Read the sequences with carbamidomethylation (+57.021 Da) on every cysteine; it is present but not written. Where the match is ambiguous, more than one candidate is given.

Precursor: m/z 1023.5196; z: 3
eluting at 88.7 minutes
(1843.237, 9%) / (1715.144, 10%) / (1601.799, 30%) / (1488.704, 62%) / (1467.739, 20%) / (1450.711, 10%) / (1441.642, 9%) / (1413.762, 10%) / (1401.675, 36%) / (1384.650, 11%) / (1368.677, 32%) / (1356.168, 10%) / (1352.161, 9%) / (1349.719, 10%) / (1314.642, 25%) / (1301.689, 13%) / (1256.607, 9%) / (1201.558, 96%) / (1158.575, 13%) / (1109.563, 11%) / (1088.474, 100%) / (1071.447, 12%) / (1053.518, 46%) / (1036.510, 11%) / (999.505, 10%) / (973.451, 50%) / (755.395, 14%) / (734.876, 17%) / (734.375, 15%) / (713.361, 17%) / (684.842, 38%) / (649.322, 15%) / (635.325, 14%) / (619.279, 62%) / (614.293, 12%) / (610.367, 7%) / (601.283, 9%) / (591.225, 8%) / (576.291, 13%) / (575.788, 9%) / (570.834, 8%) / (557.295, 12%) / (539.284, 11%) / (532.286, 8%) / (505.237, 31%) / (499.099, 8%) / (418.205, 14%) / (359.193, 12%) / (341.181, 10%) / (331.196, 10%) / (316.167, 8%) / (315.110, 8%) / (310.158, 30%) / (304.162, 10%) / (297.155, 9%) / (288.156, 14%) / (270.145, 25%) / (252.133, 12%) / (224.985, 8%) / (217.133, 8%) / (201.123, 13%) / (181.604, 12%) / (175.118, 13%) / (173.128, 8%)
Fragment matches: y1+ +R = 175.118 | y2+ +E = 304.162 | y3+ +N = 418.205 | y4+ +S = 505.237 | y5+ +N = 619.279 | y6+ +K(+226.08) = 973.451 | y7+ +D = 1088.474 | y8+ +I = 1201.558 | y8++ = 601.283 | y9+ +L = 1314.642 | y10+ +S = 1401.675 | y11+ +S = 1488.704 | y12+ +L = 1601.799 | b2+ +LS = 201.123 | b3+ +S = 288.156 | b4+ +A = 359.193 | b6+ +PT = 557.295 | b8+ +PT = 755.395 | b11+ +PSN = 1053.518 | b14+ +PFA = 1368.677 | b15+ +V = 1467.739 | y7-NH3+ = 1071.447 | y9-NH3++ = 649.322 | y10-NH3+ = 1384.650 | y16-H2O++ = 999.505 | b3-H2O+ = 270.145 | b4-H2O+ = 341.181 | b6-H2O+ = 539.284 | b15-NH3+ = 1450.711 | a2+ = 173.128 | a4+ = 331.196 | internal PFA = 316.167 | internal PSNPFA = 614.293
Hits:
  LSSAPTPTPSNPFAVLSSLIDK(+226.08)NSNER (probable, 90%)
Molecular formula: C133H214N36O45S; Calculated monoisotopic mass: 3067.5284 Da; Mass error: +2.8 ppm; Explained intensity: 69%; Bonds covered: 19 of 26; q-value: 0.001; Species: Drosophila melanogaster; Order taken from the database: L1-S2, P5-T6, P7-T8, P9-N11, P12-A14

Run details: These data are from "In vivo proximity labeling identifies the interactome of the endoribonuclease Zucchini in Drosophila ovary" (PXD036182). The analysed material came from Drosophila melanogaster. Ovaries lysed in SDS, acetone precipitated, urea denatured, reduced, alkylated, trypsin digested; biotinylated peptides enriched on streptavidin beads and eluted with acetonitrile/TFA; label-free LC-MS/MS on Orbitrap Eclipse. Experimental condition: material: ovary; genotype: transgenic Zucchini-TurboID; treatment: bait: Zucchini-TurboID; extract: streptavidin-enriched biotinylated peptides. Enzyme used for proteolysis: trypsin. The instrument was Orbitrap Eclipse, and the fragmentation method was HCD.